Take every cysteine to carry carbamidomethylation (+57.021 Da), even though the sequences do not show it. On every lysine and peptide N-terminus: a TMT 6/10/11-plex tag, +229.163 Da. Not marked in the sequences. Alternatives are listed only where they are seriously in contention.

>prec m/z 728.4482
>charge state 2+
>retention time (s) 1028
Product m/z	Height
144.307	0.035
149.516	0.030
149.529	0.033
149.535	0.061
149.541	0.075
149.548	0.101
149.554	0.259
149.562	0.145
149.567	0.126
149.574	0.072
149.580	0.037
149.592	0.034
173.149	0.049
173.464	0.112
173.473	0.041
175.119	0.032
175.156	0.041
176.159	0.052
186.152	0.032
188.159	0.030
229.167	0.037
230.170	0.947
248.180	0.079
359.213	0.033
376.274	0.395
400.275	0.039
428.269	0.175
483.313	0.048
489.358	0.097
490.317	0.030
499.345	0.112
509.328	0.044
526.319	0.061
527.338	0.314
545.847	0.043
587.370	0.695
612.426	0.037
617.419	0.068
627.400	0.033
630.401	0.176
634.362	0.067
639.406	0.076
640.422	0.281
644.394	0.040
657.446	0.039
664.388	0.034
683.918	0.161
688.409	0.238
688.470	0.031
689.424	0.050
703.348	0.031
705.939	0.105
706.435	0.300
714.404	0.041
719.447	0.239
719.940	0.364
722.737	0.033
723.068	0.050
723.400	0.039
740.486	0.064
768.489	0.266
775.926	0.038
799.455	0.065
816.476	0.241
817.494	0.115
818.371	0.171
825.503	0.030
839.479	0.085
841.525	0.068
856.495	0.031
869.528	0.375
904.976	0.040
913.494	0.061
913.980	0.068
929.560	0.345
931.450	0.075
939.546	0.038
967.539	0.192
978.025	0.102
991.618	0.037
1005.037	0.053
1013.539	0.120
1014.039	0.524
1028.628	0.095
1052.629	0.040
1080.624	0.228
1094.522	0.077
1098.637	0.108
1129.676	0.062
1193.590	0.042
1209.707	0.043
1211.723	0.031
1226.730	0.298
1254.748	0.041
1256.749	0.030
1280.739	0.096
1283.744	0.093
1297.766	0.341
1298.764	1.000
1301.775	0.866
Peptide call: PTVLQTPNK
Assignment confidence: high
Modifications: only the fixed ones | Chemical formula: C60[13C]8H116N14[15N]2O18 | Precursor error: -3.0 ppm | Share of listed intensity explained: 37% | From protein: Acyl-CoA dehydrogenase-like protein (CTHT_0063350, G0SED4) | Location: 2-10 | Species: Chaetomium thermophilum | Neutral mass: 1454.882 Da | Residues the ladder does not order: Q5-T6
Peak labels: 230.170: whole tag, 587.370: y3, 376.274: y1, 869.528: b6, 719.940: precursor-NH3^2+, 929.560: y6, 527.338: b3, 640.422: b4, 816.476: y5, 719.447: precursor-H2O^2+, 1080.624: b8, 428.269: b2, 499.345: a3, 1028.628: y7, 799.455: y5-NH3, 1129.676: y8, 509.328: b3-H2O, 1052.629: a8, 400.275: a2, 612.426: a4, 490.317: y2

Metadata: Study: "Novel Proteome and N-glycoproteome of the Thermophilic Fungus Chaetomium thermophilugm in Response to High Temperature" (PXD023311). Derived from Thermochaetoides thermophila. Conditions of this sample: strain: CGMCC 3.17990; material: mycelium; medium: CCM medium; time: 3 days growth; temperature: 30, 50 and 55 °C mixed in one TMT set; fraction: 3. The proteins were cleaved with trypsin. Fragmentation: HCD; instrument: Q Exactive Plus.